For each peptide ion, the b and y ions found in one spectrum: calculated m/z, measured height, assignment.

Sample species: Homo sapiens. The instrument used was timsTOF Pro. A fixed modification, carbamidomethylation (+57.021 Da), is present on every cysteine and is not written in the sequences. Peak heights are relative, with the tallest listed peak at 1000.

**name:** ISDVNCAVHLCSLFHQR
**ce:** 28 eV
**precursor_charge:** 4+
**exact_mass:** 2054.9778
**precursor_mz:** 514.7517
#mz|I|assignment
440.236|736|y3+
587.305|563|y4+
599.301|965|y9++
684.354|759|y11++
700.389|805|y5+
764.369|460|y12++
821.391|1000|y13++
947.452|287|y7+
1060.536|494|y8+
1197.595|747|y9+

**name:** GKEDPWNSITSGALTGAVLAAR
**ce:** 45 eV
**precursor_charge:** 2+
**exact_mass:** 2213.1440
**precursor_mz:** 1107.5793
#mz|I|assignment
246.156|959|y2+
430.193|729|b4+
430.277|757|y4+
657.404|567|y7+
713.325|162|b6+
758.452|689|y8+
827.368|311|b7+
871.536|567|y9+
914.400|1000|b8+
999.595|149|y11+
1027.484|135|b9+
1086.627|541|y12+
1387.790|771|y15+

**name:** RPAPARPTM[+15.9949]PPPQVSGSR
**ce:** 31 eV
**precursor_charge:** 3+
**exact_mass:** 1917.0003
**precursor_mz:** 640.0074
#mz|I|assignment
254.161|289|b2+
262.151|351|y2+
325.198|959|b3+
406.204|423|y4+
414.222|752|y8++
422.251|392|b4+
462.749|1000|y9++
497.766|516|b9++
505.273|691|y5+
707.375|217|b13++
730.384|381|y7+
756.909|649|b14++
827.437|557|y8+
881.457|711|y17++
924.490|381|y9+

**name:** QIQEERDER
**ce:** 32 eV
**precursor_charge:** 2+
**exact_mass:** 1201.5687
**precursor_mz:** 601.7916
#mz|I|assignment
242.150|94|b2+
304.162|1000|y2+
419.188|208|y3+
499.251|210|b4+
575.290|91|y4+
628.294|103|b5+
704.332|75|y5+
784.395|167|b6+
833.375|50|y6+
899.422|540|b7+
961.433|123|y7+
1028.464|94|b8+
1074.517|55|y8+

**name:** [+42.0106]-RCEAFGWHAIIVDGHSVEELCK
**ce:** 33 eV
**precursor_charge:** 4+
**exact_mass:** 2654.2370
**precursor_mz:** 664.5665
#mz|I|assignment
307.143|226|y2+
359.150|81|b2+
420.228|1000|y3+
475.203|403|b7++
488.192|532|b3+
501.240|823|y8++
529.750|943|y9++
543.732|726|b8++
549.270|81|y4+
559.229|218|b4+
579.251|758|b9++
587.264|702|y10++
635.793|968|b10++
636.798|702|y11++
678.313|605|y5+
692.335|274|b11++
693.340|943|y12++
706.298|347|b5+
741.869|661|b12++
749.882|532|y13++
763.319|541|b6+
777.381|347|y6+
785.401|637|y14++
799.383|363|b13++
864.413|693|y7+
946.970|403|y16++
949.398|573|b7+
1058.494|403|y9+
1118.516|218|b19++
1173.521|89|y10+

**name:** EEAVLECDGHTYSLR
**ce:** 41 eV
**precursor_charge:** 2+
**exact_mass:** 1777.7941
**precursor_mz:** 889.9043
#mz|I|assignment
259.092|726|b2+
330.130|750|b3+
375.235|369|y3+
429.198|1000|b4+
538.298|583|y4+
542.282|286|b5+
639.346|512|y5+
671.325|583|b6+
776.405|143|y6+
833.426|143|y7+
946.382|786|b8+
948.453|738|y8+
1108.484|643|y9+
1237.527|798|y10+
1350.611|262|y11+
1404.574|262|b12+
1520.716|524|y13+

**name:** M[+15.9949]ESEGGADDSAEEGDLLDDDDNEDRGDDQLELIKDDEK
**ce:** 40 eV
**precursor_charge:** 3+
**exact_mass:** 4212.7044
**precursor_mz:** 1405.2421
#mz|I|assignment
364.117|404|b3+
493.160|713|b4+
506.209|681|y4+
634.304|500|y5+
793.267|458|b8+
1189.017|1000|y20++

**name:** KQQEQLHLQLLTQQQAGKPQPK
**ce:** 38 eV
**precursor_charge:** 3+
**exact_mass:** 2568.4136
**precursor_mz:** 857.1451
#mz|I|assignment
244.166|500|y2+
363.219|631|y7++
385.219|654|b3+
446.735|900|b7++
469.277|577|y4+
514.262|584|b4+
567.307|454|b9++
597.372|77|y5+
605.831|346|y11++
623.849|438|b10++
654.393|231|y6+
680.391|785|b11++
725.430|300|y7+
730.915|277|b12++
755.405|354|b6+
782.944|408|y14++
794.944|415|b13++
853.489|315|y8+
858.973|461|b14++
892.464|485|b7+
923.003|438|b15++
958.521|315|b16++
981.548|354|y9+
1028.587|769|y18++
1051.079|423|b18++
1093.108|308|y19++
1109.606|77|y10+
1157.137|323|y20++
1163.635|1000|b20++
1212.161|177|b21++
1323.738|346|y12+

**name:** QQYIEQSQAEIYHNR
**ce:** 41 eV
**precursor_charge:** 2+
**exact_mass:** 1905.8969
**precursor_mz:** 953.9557
#mz|I|assignment
257.124|912|b2+
289.162|1000|y2+
420.188|975|b3+
426.221|127|y3+
533.272|747|b4+
589.284|848|y4+
662.314|544|b5+
702.368|671|y5+
790.373|620|b6+
831.411|266|y6+
877.405|494|b7+
902.448|519|y7+
1005.464|418|b8+
1030.506|253|y8+
1117.538|354|y9+
1205.543|253|b10+
1245.597|342|y10+
1318.627|152|b11+
1374.640|316|y11+
1650.787|152|y13+

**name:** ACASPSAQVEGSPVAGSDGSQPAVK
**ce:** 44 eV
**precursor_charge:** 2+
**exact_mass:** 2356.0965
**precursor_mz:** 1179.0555
#mz|I|assignment
317.218|500|y3+
390.144|230|b4+
414.271|1000|y4+
487.197|440|b5+
542.330|560|y5+
574.229|590|b6+
629.362|110|y6+
645.266|810|b7+
686.383|780|y7+
773.325|410|b8+
801.410|280|y8+
872.393|660|b9+
888.442|120|y9+
945.464|310|y10+
1001.436|460|b10+
1016.501|200|y11+
1058.457|120|b11+
1115.569|430|y12+
1145.489|350|b12+
1212.622|370|y13+
1356.675|710|y15+
1485.718|300|y16+

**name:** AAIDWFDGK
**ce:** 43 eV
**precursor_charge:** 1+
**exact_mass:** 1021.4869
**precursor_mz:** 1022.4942
#mz|I|assignment
319.161|414|y3+
371.193|625|b4+
466.230|673|y4+
557.272|664|b5+
652.309|760|y5+
704.340|106|b6+
767.336|1000|y6+
819.367|375|b7+
880.420|596|y7+
951.457|875|y8+

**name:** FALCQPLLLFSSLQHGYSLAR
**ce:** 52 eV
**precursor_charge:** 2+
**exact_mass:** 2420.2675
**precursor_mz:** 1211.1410
#mz|I|assignment
332.197|646|b3+
359.240|390|y3+
446.272|963|y4+
492.228|512|b4+
609.336|524|y5+
620.286|122|b5+
666.357|622|y6+
717.339|585|b6+
803.416|537|y7+
830.423|317|b7+
931.474|622|y8+
1044.558|549|y9+
1056.591|512|b9+
1218.623|1000|y11+
1365.691|134|y12+
1478.775|476|y13+
1591.859|146|y14+